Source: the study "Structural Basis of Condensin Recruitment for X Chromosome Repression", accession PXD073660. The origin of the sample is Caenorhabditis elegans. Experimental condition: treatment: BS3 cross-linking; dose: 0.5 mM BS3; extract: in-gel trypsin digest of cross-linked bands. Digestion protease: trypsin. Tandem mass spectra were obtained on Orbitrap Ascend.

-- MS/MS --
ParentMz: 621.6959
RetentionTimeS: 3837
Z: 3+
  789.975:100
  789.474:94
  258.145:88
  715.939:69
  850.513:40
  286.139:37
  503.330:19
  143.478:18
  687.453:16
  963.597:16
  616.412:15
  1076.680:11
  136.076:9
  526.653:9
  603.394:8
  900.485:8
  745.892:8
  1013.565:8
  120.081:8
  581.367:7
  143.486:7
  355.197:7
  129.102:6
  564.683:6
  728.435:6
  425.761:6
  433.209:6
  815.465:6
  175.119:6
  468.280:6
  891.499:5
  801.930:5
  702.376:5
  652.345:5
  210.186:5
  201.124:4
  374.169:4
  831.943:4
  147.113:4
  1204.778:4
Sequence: D(+57.02)IFPEKLIYALSIKR (speculative); else (+57.02)-DIFPEKLIYALSIKR (speculative)
The doubt is over which residue is modified.
Fragment matches (top candidate): y1 at 175.119 | y4 at 503.330 | y5 at 616.412 | y6 at 687.453 | y7 at 850.513 | y7++ at 425.761 | y8 at 963.597 | y9 at 1076.680 | y10 at 1204.778 | y12++ at 715.939 | y13++ at 789.474 | y13+++ at 526.653 | b2 at 286.139 | b3 at 433.209 | b7 at 900.485 | b8 at 1013.565 | a2 at 258.145 | int. LS at 201.124 | int. PEK at 355.197 | int. FPE at 374.169 | int. PEKL at 468.280 | int. PEKLI at 581.367 | immonium F at 120.081 | immonium Y at 136.076 | y13++ 13C at 789.975